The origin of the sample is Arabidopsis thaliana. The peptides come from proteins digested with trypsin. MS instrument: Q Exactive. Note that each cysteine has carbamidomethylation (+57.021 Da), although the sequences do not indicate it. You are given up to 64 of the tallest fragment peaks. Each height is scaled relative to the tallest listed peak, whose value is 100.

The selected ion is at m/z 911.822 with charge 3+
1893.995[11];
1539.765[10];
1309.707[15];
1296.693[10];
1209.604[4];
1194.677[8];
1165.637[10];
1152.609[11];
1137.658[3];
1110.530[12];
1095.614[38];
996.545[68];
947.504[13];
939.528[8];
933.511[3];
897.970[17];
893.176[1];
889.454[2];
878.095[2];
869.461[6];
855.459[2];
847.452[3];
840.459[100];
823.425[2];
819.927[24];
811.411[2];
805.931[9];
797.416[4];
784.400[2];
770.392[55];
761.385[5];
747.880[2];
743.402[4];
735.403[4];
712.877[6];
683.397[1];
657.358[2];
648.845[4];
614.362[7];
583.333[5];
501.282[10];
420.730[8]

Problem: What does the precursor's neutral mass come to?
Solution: In daltons, 2732.444, from (m/z − 1.00728) × 3.

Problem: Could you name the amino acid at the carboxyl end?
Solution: It is glutamine (Q).

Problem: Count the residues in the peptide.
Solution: Number of residues: 25.

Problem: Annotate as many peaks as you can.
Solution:
501.282: y4
614.362: y5 +I
743.402: y6 +E
840.459: y7 +P
420.730: y7²⁺
939.528: y8 +V
996.545: y9 +G
1095.614: y10 +V
1194.677: y11 +V
1309.707: y12 +D
1152.609: y21²⁺
683.397: b6
1165.637: b11
583.333: b11²⁺
1296.693: b12 +M
648.845: b12²⁺
712.877: b13²⁺ +Q
1539.765: b14 +D
770.392: b14²⁺
819.927: b15²⁺ +V
869.461: b16²⁺ +V
897.970: b17²⁺ +G
1893.995: b18 +V
947.504: b18²⁺
823.425: y7-NH3
761.385: b14-H2O²⁺
811.411: b15-NH3²⁺
889.454: b17-NH3²⁺
1137.658: a11

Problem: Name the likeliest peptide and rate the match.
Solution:
1. GIMKPRPVSQAMQDVVGVPEIPRTQ 99%

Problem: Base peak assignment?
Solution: It is y7 at m/z 840.459: the last 7 residues (PEIPRTQ), charge 1+.

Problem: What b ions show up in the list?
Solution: b6, b11, b12, b13, b14, b15, b16, b17 and b18.

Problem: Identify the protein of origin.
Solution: (thale cress) hypothetical protein (At4g34290, A0A178UX40), residues 67 to 91 (other genes whose proteins hold it: 2).

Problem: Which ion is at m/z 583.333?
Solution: Peak at m/z 583.333, assigned b11²⁺: the first 11 residues (GIMKPRPVSQA), charge 2+.